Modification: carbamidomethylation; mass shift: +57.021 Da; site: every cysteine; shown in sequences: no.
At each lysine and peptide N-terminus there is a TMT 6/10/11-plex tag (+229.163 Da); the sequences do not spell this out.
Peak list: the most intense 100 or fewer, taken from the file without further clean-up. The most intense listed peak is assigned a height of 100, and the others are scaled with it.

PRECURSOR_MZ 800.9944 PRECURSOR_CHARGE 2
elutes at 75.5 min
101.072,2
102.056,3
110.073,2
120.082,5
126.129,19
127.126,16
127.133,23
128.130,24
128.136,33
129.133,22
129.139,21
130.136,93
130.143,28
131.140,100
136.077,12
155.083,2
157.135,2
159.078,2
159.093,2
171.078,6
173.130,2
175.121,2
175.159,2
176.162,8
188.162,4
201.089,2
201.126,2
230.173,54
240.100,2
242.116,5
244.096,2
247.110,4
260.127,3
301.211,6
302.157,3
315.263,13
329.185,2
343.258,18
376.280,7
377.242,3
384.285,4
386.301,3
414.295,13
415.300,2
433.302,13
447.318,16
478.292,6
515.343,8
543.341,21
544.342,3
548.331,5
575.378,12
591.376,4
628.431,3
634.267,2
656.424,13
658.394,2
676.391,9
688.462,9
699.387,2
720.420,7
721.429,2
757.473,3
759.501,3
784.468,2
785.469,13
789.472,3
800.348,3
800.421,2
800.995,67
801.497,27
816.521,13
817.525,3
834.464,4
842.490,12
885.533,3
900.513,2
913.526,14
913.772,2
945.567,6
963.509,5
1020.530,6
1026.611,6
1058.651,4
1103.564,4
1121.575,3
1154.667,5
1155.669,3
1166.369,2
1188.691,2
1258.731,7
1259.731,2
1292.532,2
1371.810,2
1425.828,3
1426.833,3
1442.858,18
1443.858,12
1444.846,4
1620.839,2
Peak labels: 447.318: y_2+ +KA | 575.378: y_3+ +Q | 688.462: y_4+ +L | 759.501: y_5+ +A | 816.521: y_6+ +G | 945.567: y_7+ +E | 1058.651: y_8+ +L | 1258.731: y_10+ +AE | 343.258: b_1+ +L | 414.295: b_2+ +A | 543.341: b_3+ +E | 656.424: b_4+ +L | 785.469: b_5+ +E | 842.490: b_6+ +G | 913.526: b_7+ +A | 1026.611: b_8+ +L | 1154.667: b_9+ +Q | 315.263: a_1+ | 386.301: a_2+ | 515.343: a_3+ | 628.431: a_4+ | 757.473: a_5+ | 885.533: a_7+ | 800.995: precursor++ | 201.089: AE internal | 101.072: immonium Q | 102.056: immonium E | 230.173: cleaved tag | 126.129: reporter | 127.126: reporter | 127.133: reporter | 128.130: reporter | 128.136: reporter | 129.133: reporter | 129.139: reporter | 130.136: reporter | 130.143: reporter | 131.140: reporter | 415.300: b_2+ isotope | 544.342: b_3+ isotope | 801.497: precursor++ isotope | 817.525: y_6+ isotope | 1155.669: b_9+ isotope | 1259.731: y_10+ isotope
ID: LAELEGALQKA (99%)
Formula: C66[13C]8H127N15[15N]2O21; Calculated monoisotopic mass: 1599.9602 Da; Share of listed intensity explained: 77%; Backbone bonds with an ion: 9 of 10; Observed mass: 1599.974 Da; Peptide ends: one end was not made by the enzyme; Residues whose order the peaks leave open: K10-A11

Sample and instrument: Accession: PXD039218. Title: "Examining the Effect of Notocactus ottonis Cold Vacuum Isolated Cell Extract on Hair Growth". The sample: organism: Mus musculus; material: skin; treatment: vehicle (propylene glycol, ethanol, water); time: 1 week; fraction: 4. Peptides were produced with trypsin as the protease. Tandem mass spectra were obtained on Q Exactive by means of HCD fragmentation.